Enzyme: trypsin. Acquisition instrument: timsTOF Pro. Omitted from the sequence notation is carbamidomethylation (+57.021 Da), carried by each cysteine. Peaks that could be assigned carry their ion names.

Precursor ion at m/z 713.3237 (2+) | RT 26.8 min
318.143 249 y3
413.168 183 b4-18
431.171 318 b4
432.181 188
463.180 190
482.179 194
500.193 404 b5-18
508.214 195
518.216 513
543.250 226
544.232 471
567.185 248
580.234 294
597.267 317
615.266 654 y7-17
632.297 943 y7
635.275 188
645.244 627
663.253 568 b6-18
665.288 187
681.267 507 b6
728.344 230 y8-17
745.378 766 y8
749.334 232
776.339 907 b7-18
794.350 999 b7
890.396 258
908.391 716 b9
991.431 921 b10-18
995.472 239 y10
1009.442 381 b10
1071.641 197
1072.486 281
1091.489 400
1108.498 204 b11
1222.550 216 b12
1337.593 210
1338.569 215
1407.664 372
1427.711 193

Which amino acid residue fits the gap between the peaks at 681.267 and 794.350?
The difference is 113.083, which corresponds to leucine or isoleucine (L/I), residue mass 113.084.

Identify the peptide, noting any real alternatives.
ETAESYLGGTVNNA
Certainty: 0.99
Runners-up: n/a